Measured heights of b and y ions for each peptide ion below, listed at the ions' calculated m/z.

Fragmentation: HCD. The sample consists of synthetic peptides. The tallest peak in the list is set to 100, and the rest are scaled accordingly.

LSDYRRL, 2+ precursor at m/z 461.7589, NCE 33
	132.102(7) (y1)
	201.123(4) (b2)
	288.203(2) (y2)
	304.187(57) (y4++)
	361.701(4) (y5++)
	396.212(13) (b6++)
	405.217(100) (y6++)
	607.367(1) (y4)
	722.394(2) (y5)
	791.416(1) (b6)
	809.426(2) (y6)

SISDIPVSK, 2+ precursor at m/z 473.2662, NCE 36
	147.113(4) (y1)
	201.123(18) (b2)
	234.145(43) (y2)
	288.155(2) (b3)
	333.213(5) (y3)
	403.182(1) (b4)
	430.266(100) (y4)
	543.350(22) (y5)
	658.377(4) (y6)
	745.409(33) (y7)

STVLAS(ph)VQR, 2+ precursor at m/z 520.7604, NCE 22
	175.119(11) (y1)
	189.087(29) (b2)
	288.155(36) (b3)
	303.178(11) (y2)
	377.186(9) (y6++)
	401.239(23) (b4)
	402.246(7) (y3)
	426.721(63) (y7++)
	477.244(6) (y8++)
	569.244(31) (y4)
	640.281(72) (y5)
	753.365(100) (y6)
	852.434(42) (y7)

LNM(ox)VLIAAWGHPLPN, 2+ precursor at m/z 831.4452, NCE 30
	133.061(10) (y1)
	228.134(31) (b2)
	230.114(78) (y2)
	375.170(99) (b3)
	440.250(22) (y4)
	474.238(59) (b4)
	577.309(16) (y5)
	587.322(31) (b5)
	634.331(30) (y6)
	820.410(33) (y7)
	891.447(37) (y8)
	962.484(100) (y9)
	1075.568(74) (y10)
	1188.652(61) (y11)
	1287.721(21) (y12)

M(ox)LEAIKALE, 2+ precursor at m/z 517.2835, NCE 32
	148.060(55) (y1)
	261.127(64) (b2)
	332.182(4) (y3)
	387.215(8) (b7++)
	390.169(51) (b3)
	443.757(3) (b8++)
	460.277(79) (y4)
	461.206(34) (b4)
	573.361(31) (y5)
	574.291(17) (b5)
	644.398(62) (y6)
	773.440(100) (y7)
	886.524(19) (y8)

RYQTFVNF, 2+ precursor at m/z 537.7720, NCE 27
	166.086(64) (y1)
	275.143(3) (b4++)
	280.129(43) (y2)
	320.172(2) (b2)
	348.677(8) (b5++)
	379.198(3) (y3)
	398.211(3) (b6++)
	448.230(10) (b3)
	455.233(2) (b7++)
	549.278(31) (b4)
	696.346(94) (b5)
	795.415(100) (b6)
	909.458(57) (b7)